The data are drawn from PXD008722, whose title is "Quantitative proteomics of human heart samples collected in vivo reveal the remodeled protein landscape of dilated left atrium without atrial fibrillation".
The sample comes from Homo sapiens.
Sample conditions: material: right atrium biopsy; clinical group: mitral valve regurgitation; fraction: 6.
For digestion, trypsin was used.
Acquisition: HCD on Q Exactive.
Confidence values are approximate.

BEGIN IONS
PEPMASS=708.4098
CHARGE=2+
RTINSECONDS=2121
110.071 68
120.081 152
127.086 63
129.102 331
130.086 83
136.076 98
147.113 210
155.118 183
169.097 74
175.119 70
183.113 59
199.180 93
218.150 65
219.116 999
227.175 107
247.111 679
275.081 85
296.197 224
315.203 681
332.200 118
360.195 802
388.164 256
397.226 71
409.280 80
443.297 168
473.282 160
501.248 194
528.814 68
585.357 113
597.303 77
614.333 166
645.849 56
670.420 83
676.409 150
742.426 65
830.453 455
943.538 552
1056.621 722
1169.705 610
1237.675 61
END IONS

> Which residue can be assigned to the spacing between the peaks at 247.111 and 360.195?
Here the gap is 113.084, a match for leucine or isoleucine (L/I) with its residue mass of 113.084.

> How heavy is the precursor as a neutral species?
Neutral mass: 1414.805 Da; formula: (m/z − 1.00728) × 2.

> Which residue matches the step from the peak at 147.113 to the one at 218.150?
The gap equals 71.037 and corresponds to alanine (A), which has a residue mass of 71.037.

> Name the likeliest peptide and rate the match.
M[Oxidation]VILLC[Carbamidomethyl]NLKPAK
ID confidence: confident

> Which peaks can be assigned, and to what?
y1-H2O 129.102
y1-NH3 130.086
y1 147.113
int(PA) 169.097
b2-CH4SO 183.113
int(IL-CO) 199.180
y2 218.150
a2 219.116
int(IL) 227.175
b2 247.111
int(C[Carbamidomethyl]N) 275.081
b3-CH4SO 296.197
y3 315.203
a3 332.200
b3 360.195
int(LC[Carbamidomethyl]N) 388.164
b4-CH4SO 409.280
y4 443.297
b4 473.282
int(LLC[Carbamidomethyl]N) 501.248
y9^2+ 528.814
y10^2+ 585.357
y6 670.420
precursor-CH4SO^2+ 676.409
y7 830.453
y8 943.538
y9 1056.621
y10 1169.705

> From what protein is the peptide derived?
Aminoacyl tRNA synthase complex-interacting multifunctional protein 1 (AIMP1, Q12904), residues 206 to 217.